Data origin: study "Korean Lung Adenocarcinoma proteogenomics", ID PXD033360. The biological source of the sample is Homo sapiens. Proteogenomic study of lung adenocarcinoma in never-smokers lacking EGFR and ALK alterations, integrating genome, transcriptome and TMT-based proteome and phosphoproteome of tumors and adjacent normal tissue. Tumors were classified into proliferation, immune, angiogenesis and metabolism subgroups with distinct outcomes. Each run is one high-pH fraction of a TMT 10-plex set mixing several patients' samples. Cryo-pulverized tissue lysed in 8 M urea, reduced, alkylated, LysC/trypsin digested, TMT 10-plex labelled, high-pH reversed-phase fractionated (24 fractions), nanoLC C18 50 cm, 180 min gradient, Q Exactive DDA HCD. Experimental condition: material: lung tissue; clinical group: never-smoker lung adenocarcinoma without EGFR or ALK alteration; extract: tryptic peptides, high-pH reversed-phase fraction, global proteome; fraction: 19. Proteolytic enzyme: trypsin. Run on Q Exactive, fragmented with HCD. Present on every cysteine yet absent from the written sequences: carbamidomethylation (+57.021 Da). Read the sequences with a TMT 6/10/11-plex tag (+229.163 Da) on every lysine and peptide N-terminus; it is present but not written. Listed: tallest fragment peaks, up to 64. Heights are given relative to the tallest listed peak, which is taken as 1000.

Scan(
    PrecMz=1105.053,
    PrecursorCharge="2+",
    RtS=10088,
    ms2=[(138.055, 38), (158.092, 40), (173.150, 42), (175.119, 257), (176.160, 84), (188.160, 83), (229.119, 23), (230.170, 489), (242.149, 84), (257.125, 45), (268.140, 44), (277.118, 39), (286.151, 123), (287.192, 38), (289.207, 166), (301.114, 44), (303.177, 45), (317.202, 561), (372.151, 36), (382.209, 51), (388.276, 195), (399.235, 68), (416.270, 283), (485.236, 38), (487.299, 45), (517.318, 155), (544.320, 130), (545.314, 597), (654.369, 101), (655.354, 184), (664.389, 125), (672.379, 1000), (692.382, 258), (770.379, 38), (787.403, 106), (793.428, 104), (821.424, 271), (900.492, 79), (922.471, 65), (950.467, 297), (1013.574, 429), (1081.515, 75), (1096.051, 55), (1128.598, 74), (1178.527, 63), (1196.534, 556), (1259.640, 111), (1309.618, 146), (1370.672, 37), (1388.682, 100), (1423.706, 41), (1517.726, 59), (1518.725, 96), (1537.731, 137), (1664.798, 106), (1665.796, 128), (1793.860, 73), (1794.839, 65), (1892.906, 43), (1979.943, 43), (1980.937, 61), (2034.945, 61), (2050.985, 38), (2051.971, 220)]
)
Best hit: SVEFEEMDILDQGALQR 99%
PTMs: only the fixed ones | Elemental formula: C92[13C]4H154N23[15N]O33S | Intensity explained: 89% | Bonds covered: 16 of 16 | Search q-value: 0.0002 | Source protein: UDP-glucose 4-epimerase (GALE, Q14376) | Residues: 59-75 | Organism: Homo sapiens | Order not shown by the fragments: none
Annotation: 672.38 (y_6), 545.31 (b_3), 317.20 (b_1), 1196.53 (b_8), 230.17 (tag ion), 1013.57 (y_9), 950.47 (b_6), 416.27 (b_2), 821.42 (b_5), 692.38 (b_4), 175.12 (y_1), 388.28 (a_2), 655.35 (y_6-NH3), 289.21 (a_1), 517.32 (a_3), 1309.62 (b_9), 1537.73 (b_11), 544.32 (y_5), 1665.80 (b_12), 664.39 (a_4), 286.15 (y_2-NH3), 1259.64 (y_11), 787.40 (y_7), 1664.80 (y_14), 793.43 (a_5), 1388.68 (y_12), 1518.73 (y_13 isotope), 242.15 (internal LQ), 900.49 (y_8), 1081.52 (b_7), 1128.60 (y_10), 1793.86 (b_14), 399.24 (y_3-NH3), 922.47 (a_6), 1178.53 (b_8-H2O), 1517.73 (y_13), 1096.05 (parent-H2O++), 487.30 (y_4), 257.13 (internal QGA), 303.18 (y_2), 301.11 (internal DQG), 1892.91 (y_16), 158.09 (y_1-NH3), 277.12 (internal EF), 770.38 (y_7-NH3), 1370.67 (y_12-H2O), 372.15 (internal DQGA), 229.12 (internal VE)